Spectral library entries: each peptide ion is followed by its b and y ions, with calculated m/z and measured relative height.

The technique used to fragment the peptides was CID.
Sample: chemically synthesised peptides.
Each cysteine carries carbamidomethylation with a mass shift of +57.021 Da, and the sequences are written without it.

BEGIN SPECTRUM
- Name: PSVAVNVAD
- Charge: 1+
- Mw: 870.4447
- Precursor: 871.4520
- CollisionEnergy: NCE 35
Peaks
667.377/100% [b7]
738.414/38% [b8]
454.266/20% [b5]
568.309/20% [b6]
355.198/8% [b4]
588.299/4% [y6]
687.367/4% [y7]
517.262/3% [y5]
284.160/1% [b3]
END SPECTRUM

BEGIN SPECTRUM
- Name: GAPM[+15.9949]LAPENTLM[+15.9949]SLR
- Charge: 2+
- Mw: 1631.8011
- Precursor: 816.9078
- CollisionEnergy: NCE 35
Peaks
752.879/100% [y13^2]
1076.541/77% [y9]
557.275/35% [b6]
1147.578/15% [y10]
486.238/5% [b5]
1260.662/3% [y11]
375.235/2% [y3]
850.445/2% [y7]
1258.581/2% [b12]
1458.697/2% [b14]
522.270/1% [y4]
538.774/1% [y9^2]
736.402/1% [y6]
END SPECTRUM

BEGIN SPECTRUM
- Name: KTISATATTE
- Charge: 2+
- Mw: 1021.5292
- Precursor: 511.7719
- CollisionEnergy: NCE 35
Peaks
875.483/100% [b9]
774.436/98% [b8]
249.108/67% [y2]
602.351/64% [b6]
673.388/58% [b7]
501.303/51% [b5]
421.193/35% [y4]
680.310/35% [y7]
350.156/29% [y3]
430.266/25% [b4]
343.234/24% [b3]
522.241/24% [y5]
593.278/20% [y6]
438.245/18% [b9^2]
148.060/12% [y1]
793.394/6% [y8]
387.721/4% [b8^2]
230.150/2% [b2]
894.441/2% [y9]
END SPECTRUM

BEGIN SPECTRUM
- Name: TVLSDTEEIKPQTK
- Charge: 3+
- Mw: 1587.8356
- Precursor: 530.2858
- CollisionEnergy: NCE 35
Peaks
694.867/100% [y12^2]
201.123/6% [b2]
638.325/6% [y11^2]
END SPECTRUM

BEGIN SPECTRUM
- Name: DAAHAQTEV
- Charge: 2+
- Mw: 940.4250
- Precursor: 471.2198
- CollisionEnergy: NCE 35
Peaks
412.680/100% [b8^2]
824.353/93% [b8]
594.263/30% [b6]
413.706/29% [y8^2]
695.311/23% [b7]
348.177/21% [y3]
395.167/16% [b4]
247.129/7% [y2]
378.188/6% [y7^2]
187.071/3% [b2]
755.368/3% [y7]
547.272/2% [y5]
END SPECTRUM

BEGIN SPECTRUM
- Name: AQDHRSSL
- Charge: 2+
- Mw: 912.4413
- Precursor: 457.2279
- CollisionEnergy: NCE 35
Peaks
714.353/100% [y6]
599.326/78% [y5]
391.681/58% [b7^2]
200.103/29% [b2]
357.680/28% [y6^2]
315.130/25% [b3]
421.709/16% [y7^2]
300.167/14% [y5^2]
348.165/14% [b6^2]
462.267/13% [y4]
608.290/10% [b5]
695.322/5% [b6]
226.598/3% [b4^2]
304.649/3% [b5^2]
306.166/3% [y3]
452.189/3% [b4]
219.134/2% [y2]
782.354/2% [b7]
END SPECTRUM

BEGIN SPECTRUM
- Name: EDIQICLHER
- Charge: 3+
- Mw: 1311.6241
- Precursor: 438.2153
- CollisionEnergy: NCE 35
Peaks
358.161/100% [b3]
414.213/98% [y6^2]
478.243/81% [y7^2]
534.785/9% [y8^2]
599.304/7% [b5]
277.656/4% [y4^2]
221.114/2% [y3^2]
554.305/2% [y4]
175.119/1% [y1]
569.763/1% [b9^2]
592.298/1% [y9^2]
END SPECTRUM

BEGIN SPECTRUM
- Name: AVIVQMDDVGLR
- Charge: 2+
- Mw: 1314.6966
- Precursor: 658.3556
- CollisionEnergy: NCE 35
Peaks
933.446/100% [y8]
805.387/86% [y7]
1032.514/64% [y9]
573.303/55% [y10^2]
674.347/47% [y6]
284.197/41% [b3]
345.224/36% [y3]
642.364/34% [b6]
971.487/33% [b9]
383.265/30% [b4]
516.761/29% [y9^2]
511.324/22% [b5]
559.320/19% [y5]
444.293/15% [y4]
467.227/13% [y8^2]
757.391/13% [b7]
1145.598/12% [y10]
872.418/10% [b8]
1028.508/9% [b10]
1141.592/8% [b11]
288.203/7% [y2]
END SPECTRUM

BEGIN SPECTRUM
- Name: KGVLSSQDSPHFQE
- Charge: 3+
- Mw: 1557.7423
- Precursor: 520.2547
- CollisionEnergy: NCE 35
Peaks
706.352/100% [b13^2]
642.323/17% [b12^2]
408.217/15% [b8^2]
815.426/12% [b8]
451.733/9% [b9^2]
657.299/7% [y5]
199.642/6% [b4^2]
243.158/5% [b5^2]
398.276/4% [b4]
485.308/4% [b5]
350.703/3% [b7^2]
372.669/3% [y6^2]
572.340/3% [b6]
715.831/3% [y13^2]
859.358/3% [y7]
148.060/2% [y1]
276.119/2% [y2]
494.212/2% [y8^2]
500.259/2% [b10^2]
700.399/2% [b7]
744.331/2% [y6]
423.187/1% [y3]
430.183/1% [y7^2]
568.788/1% [b11^2]
581.244/1% [y10^2]
END SPECTRUM